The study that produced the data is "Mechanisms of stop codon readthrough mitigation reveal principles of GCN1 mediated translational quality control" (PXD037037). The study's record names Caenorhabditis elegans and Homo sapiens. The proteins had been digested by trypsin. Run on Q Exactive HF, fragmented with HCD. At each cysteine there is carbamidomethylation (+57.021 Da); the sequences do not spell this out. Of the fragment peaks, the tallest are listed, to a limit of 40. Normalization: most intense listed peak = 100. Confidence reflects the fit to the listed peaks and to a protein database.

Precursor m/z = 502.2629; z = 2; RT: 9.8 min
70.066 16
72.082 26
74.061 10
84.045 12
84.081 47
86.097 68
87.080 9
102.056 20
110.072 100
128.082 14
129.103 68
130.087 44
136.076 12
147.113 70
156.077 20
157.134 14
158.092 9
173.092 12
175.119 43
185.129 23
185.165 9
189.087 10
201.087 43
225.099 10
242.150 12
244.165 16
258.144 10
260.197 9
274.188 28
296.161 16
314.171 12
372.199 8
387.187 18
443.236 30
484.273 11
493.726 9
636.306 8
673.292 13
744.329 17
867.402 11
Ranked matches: {"TNRGN(deam)EALK": 0.80, "TN(deam)RGNEALK": 0.10}
Too few site-determining ions to place the modification firmly.
Organism: Caenorhabditis elegans
Explained peaks, assuming the first:
70.066 16 ?
72.082 26 ?
74.061 10 a1+
84.045 12 E-H2O immonium
84.081 47 K-NH3 immonium
86.097 68 L/I immonium
87.080 9 ?
102.056 20 E immonium
110.072 100 ?
128.082 14 ?
129.103 68 y1-H2O+
130.087 44 y1-NH3+
136.076 12 ?
147.113 70 y1+
156.077 20 ?
157.134 14 ?
158.092 9 ?
173.092 12 ?
175.119 43 ?
185.129 23 ?
185.165 9 ?
189.087 10 ?
201.087 43 ?
225.099 10 ?
242.150 12 ?
244.165 16 ?
258.144 10 ?
260.197 9 y2+
274.188 28 ?
296.161 16 internal EAL-H2O
314.171 12 internal EAL
372.199 8 b3+
387.187 18 ?
443.236 30 ?
484.273 11 ?
493.726 9 ?
636.306 8 ?
673.292 13 b6+
744.329 17 b7+
867.402 11 ?